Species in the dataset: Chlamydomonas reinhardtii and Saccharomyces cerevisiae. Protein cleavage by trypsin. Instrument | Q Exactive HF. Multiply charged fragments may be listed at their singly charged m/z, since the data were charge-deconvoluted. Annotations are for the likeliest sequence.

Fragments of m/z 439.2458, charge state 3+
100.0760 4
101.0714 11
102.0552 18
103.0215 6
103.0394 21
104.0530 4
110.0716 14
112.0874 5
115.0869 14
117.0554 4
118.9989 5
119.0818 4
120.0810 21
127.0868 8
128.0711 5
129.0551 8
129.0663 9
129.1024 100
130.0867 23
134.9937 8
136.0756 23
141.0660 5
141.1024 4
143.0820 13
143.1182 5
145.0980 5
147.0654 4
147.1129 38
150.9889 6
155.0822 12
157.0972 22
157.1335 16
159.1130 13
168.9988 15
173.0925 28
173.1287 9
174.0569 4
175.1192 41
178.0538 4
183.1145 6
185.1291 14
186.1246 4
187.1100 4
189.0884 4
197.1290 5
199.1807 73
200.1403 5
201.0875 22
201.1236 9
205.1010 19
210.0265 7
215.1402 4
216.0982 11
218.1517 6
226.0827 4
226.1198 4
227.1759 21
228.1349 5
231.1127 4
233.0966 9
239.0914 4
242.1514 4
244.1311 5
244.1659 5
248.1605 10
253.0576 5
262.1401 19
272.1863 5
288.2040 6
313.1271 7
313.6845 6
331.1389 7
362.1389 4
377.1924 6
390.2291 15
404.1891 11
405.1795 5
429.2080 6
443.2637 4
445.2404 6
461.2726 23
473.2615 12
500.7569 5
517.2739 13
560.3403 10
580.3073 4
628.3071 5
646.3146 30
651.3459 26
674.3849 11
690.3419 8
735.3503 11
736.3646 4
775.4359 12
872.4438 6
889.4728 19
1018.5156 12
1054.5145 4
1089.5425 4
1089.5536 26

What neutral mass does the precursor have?
Applying (m/z − 1.00728) × 3 yields 1314.716 Da.

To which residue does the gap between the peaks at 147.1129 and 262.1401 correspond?
The residue mass of aspartate (D) is 115.0269, which matches the gap of 115.0272.

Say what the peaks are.
ion	m/z
imm. E	102.06
y1-H2O	129.10
y1-NH3	130.09
y1	147.11
y3-NH3(2+)	187.11
a2	199.18
b2	227.18
y2-H2O	244.13
y2	262.14
int. NTNV	429.21
y4-H2O	443.26
y8(2+)	445.24
y4	461.27
y9-H2O(2+)	500.76
y5	560.34
y6	674.38
y7	775.44
y8-NH3	872.44
y8	889.47
y9	1018.52
y10	1089.55

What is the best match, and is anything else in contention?
IIAENTNVAKDK, 99%

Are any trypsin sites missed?
1, on the C-terminal side of K10.

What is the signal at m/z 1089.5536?
m/z 1089.5536 is assigned as y10, that is, the last 10 residues (AENTNVAKDK), charge 1+.

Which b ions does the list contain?
b2.

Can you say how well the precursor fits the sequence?
The deviation from the calculated m/z of 439.2454 is +0.9 ppm.